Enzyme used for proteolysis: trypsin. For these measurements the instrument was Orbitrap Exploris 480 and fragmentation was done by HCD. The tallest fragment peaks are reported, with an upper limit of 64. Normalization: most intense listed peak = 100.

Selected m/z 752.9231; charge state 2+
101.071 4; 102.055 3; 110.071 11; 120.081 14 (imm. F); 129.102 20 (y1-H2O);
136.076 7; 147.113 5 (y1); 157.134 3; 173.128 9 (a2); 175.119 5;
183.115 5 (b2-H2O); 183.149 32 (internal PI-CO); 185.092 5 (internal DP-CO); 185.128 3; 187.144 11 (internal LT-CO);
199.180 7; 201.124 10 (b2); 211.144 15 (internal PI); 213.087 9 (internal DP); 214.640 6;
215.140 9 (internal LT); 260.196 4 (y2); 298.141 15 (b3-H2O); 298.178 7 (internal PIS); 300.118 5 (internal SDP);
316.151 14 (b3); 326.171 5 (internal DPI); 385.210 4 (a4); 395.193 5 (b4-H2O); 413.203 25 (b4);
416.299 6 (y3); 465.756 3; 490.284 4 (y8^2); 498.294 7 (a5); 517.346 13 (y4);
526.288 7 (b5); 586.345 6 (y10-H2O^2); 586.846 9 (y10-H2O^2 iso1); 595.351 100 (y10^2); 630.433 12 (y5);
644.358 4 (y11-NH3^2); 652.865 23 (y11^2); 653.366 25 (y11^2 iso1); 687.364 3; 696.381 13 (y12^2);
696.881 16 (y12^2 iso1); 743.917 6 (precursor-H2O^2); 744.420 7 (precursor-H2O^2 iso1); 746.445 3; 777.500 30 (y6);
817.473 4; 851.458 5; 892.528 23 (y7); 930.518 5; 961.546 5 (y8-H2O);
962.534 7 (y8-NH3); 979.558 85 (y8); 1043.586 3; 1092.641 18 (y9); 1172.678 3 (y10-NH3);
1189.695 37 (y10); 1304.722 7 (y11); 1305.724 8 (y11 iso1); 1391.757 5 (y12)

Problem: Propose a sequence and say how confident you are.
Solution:
1) LSDPISDFLTRLK	0.99